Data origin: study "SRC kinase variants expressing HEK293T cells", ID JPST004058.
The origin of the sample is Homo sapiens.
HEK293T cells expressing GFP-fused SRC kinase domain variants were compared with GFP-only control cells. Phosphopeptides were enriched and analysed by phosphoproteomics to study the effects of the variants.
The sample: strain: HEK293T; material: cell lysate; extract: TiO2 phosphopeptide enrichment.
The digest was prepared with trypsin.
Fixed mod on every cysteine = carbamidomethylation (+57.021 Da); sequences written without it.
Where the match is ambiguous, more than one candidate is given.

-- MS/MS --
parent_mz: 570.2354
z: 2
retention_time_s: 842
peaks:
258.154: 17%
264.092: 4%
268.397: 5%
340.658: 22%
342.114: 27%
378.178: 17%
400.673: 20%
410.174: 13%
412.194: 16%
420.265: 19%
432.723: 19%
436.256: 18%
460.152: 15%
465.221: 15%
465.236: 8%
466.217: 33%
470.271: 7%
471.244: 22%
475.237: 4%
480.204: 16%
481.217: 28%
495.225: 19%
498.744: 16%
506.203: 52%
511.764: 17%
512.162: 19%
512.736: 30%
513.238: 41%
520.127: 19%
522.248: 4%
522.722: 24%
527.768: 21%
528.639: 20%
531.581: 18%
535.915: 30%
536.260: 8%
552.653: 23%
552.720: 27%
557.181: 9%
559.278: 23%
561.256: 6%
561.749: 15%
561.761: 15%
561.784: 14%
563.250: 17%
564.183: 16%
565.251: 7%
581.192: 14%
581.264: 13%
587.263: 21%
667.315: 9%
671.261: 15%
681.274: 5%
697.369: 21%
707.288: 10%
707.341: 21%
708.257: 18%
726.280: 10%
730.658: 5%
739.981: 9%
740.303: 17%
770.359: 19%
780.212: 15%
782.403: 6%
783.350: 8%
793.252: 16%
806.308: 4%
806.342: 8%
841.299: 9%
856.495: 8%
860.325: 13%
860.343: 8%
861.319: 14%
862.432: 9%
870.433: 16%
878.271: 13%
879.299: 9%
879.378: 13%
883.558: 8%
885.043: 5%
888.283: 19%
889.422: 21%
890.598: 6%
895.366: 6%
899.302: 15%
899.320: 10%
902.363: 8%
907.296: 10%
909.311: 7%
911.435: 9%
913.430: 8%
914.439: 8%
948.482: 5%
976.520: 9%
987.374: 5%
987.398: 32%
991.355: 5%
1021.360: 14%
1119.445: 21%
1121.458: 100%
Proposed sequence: QLGDS(ph)PAEDK
Reliability: probable
Chemical formula: C43H71N12O22P
Calculated monoisotopic mass: 1138.4543 Da
Precursor error: +1.7 ppm
Share of listed intensity explained: 12%
Species: Homo sapiens
Matched peaks:
559.278 → y5
726.280 → y6
841.299 → y7
506.203 → y9^2+
581.192 → b5
708.257 → y6-18
400.673 → y8-98^2+
913.430 → y9-98
860.325 → b8-18
861.319 → b8-17
895.366 → b9-98
914.439 → y9-98 isotope